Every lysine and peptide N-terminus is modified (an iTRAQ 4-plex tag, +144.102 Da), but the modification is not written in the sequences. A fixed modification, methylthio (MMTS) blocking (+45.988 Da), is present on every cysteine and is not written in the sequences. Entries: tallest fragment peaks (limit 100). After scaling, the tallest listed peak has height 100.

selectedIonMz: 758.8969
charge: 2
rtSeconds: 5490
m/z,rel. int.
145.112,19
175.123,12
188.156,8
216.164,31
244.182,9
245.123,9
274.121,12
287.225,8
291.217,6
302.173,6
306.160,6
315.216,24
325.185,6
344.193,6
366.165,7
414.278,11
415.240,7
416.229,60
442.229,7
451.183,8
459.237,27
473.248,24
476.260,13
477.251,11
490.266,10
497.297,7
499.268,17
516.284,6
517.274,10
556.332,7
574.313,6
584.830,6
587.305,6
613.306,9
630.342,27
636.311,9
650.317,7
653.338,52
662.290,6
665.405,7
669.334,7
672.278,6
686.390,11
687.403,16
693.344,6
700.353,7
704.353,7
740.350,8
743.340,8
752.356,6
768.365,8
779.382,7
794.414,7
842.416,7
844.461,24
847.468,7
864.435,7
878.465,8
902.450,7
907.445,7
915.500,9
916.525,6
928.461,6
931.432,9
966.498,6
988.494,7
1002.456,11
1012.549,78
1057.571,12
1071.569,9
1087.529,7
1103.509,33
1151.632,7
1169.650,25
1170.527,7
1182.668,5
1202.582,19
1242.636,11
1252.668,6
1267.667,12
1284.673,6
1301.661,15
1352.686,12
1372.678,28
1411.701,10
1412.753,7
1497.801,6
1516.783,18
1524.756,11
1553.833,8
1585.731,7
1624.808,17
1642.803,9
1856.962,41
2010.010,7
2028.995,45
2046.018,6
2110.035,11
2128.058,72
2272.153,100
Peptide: AVVTAYDYPFAR
P(correct): 0.99
Modified residues: only the fixed ones | Theoretical neutral mass: 1515.7844 Da | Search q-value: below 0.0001 | Source protein: 3-methyl-2-oxobutanoate hydroxymethyltransferase (panB, B5ES07) | Neutral mass: 1515.779 Da
Fragment assignments:
287.225 a2
315.216 b2
414.278 b3
473.248 y4-NH3
636.311 y5-NH3
653.338 y5
768.365 y6
931.432 y7
1002.456 y8
1103.509 y9
1202.582 y10
1301.661 y11
1516.783 parent

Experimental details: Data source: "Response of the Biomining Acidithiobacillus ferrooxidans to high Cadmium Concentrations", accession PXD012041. Taxonomy: Acidithiobacillus ferrooxidans ATCC 53993. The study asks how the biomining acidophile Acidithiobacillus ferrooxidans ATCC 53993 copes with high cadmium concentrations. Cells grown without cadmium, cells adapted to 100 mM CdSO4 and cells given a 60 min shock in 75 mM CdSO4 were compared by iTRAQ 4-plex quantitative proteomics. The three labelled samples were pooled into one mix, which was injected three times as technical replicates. Recorded for this sample: strain: ATCC 53993; material: cells; itraq mix: control (114), adapted to 100 mM CdSO4 (115), 60 min shock in 75 mM CdSO4 (116). Protein cleavage by trypsin. These spectra were measured on TripleTOF 5600.